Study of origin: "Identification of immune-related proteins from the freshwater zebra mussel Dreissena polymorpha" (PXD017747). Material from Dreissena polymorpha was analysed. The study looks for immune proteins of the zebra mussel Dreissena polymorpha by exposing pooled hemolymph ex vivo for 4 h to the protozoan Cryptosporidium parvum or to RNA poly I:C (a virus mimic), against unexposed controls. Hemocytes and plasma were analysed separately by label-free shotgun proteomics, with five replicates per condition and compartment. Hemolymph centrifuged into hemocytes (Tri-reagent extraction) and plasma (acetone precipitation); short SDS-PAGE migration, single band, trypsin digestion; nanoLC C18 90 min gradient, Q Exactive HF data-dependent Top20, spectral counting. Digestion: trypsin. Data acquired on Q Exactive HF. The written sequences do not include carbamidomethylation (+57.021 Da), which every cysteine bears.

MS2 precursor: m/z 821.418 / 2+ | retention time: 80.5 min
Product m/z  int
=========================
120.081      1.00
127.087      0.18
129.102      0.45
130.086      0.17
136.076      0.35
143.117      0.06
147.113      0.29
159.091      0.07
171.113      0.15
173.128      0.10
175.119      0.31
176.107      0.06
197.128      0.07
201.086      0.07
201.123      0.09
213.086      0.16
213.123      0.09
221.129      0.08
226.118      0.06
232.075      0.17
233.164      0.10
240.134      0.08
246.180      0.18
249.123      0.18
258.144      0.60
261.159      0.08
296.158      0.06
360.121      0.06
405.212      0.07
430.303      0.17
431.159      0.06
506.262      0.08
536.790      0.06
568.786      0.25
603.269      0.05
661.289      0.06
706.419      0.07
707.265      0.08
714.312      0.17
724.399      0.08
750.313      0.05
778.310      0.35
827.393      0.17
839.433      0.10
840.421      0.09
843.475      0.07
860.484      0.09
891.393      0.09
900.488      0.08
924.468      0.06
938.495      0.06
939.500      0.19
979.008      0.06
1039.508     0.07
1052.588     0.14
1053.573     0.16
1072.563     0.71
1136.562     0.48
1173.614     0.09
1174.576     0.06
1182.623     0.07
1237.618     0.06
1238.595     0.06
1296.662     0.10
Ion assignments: 147.113 (y1), 246.180 (y2), 430.303 (y4), 706.419 (y6), 924.468 (y8), 1039.508 (y9), 1136.562 (y10), 568.786 (y10++), 1237.618 (y11), 258.144 (b3), 405.212 (b4), 506.262 (b5), 129.102 (y1-H2O), 130.086 (y1-NH3), 860.484 (y8-CH4SO), 1072.563 (y10-CH4SO), 536.790 (y10-CH4SO++), 1173.614 (y11-CH4SO), 240.134 (b3-H2O), 360.121 (internal PDM(ox)), 431.159 (internal PDM(ox)A), 707.265 (internal PDM(ox)AFE), 120.081 (immonium F)
Plausible peptides:
- SGLFTPDM(ox)AFEAIVK [strong]
PTMs: oxidation on M8; Monoisotopic mass: 1640.8120 Da; Backbone bonds with an ion: 9 of 14; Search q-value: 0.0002; Protein: dynamin GTPase (DPMN_149681, A0A9D4J4X5); Protein positions: 346-360; Species: Dreissena polymorpha; Observed mass: 1640.821 Da